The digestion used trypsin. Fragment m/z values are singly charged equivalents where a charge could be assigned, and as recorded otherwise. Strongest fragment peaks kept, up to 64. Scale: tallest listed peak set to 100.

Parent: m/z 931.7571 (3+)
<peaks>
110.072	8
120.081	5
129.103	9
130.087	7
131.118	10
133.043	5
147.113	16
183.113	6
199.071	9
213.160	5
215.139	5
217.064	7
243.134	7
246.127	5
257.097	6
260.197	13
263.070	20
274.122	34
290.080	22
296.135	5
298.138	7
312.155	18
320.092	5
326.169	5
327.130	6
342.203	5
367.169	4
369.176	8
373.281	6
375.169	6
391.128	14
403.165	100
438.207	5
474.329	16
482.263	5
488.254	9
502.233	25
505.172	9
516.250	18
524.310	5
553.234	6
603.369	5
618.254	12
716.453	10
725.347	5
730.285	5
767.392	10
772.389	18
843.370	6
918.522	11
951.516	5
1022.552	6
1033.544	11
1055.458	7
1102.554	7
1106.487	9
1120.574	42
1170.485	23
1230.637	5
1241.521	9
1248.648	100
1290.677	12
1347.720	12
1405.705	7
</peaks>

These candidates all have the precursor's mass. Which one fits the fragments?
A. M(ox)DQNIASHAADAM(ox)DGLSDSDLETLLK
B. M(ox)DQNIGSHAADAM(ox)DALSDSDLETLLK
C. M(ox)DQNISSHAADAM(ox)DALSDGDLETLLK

A
Matched b and y ions stand at 18 for A, 13 for B and 10 for C.

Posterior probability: 0.99
What each peak is: y10 (1120.574) | b11 (1170.485) | b2 (263.070) | y1 (147.113) | y4 (474.329) | b3 (391.128) | y2 (260.197) | b5 (618.254) | y12 (1290.677) | y8 (918.522) | y9 (1033.544) | y6 (716.453) | b11-CH4SO (1106.487) | b4 (505.172) | y1-H2O (129.103) | b12 (1241.521) | b2-CH4SO (199.071) | imm(H) (110.072) | y13 (1405.705) | y1-NH3 (130.087) | y10-H2O (1102.554) | b10 (1055.458) | b3-CH4SO (327.130) | y3 (373.281) | y5 (603.369) | int. M(ox)DG (320.092) | int. ASH (296.135)